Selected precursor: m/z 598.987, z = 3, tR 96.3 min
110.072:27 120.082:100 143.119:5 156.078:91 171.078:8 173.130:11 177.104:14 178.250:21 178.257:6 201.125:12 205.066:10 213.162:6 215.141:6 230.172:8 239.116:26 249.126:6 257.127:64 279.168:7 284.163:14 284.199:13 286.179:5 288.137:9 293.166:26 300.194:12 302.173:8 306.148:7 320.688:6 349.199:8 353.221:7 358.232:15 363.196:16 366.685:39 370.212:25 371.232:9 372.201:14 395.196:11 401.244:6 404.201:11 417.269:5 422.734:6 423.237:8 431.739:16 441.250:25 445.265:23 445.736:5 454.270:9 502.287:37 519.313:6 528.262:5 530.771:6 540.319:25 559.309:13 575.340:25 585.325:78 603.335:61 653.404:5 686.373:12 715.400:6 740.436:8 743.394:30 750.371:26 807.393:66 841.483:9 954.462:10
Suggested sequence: [TMT6plex]-GASGTM[Oxidation]GFTSIVALTH
How sure: confident
Modified residues: a TMT 6/10/11-plex tag on the N-terminus and oxidation on M6 | Elemental formula: C75[13C]4H128N19[15N]O25S | Share of listed intensity explained: 78% | Protein: Chemotaxis protein CheA (Dhaf_4155, B8FTS1) | Residues the ladder does not order: G1-A2
Annotation:
y(1)	156.08
y(2)	257.13
y(3)	370.21
y(4)	441.25
y(5)	540.32
y(6)	653.40
y(7)	740.44
y(8)	841.48
b(2)	358.23
b(3)	445.27
b(4)	502.29
b(5)	603.34
b(6)	750.37
b(7)	807.39
b(8)	954.46
y(2)-H2O	239.12
y(4)-H2O	423.24
b(5)-H2O	585.33
b(6)-CH4SO	686.37
b(7)-CH4SO	743.39
a(3)	417.27
a(5)	575.34
internal SI-CO	173.13
internal SI	201.13
internal M[Oxidation]G	205.07
internal IV	213.16
internal LT	215.14
internal FT	249.13
internal TSI-H2O	284.16
internal IVA	284.20
internal ALT	286.18
internal GFT-H2O	288.14
internal SIV	300.19
internal TSI	302.17
internal GFT	306.15
internal SIVA	371.23
internal TSIV	401.24
Imm-H	110.07
Imm-F	120.08
tag ion	230.17

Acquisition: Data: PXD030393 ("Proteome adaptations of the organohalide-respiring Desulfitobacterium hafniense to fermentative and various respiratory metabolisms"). Origin (species): Desulfitobacterium hafniense DCB-2. Sample conditions: strain: DCB-2; material: cells; extract: OFF-Gel peptide fraction; fraction: 10. Enzymatic digestion was performed using trypsin. Note that the data were acquired on Orbitrap Fusion Lumos with HCD fragmentation.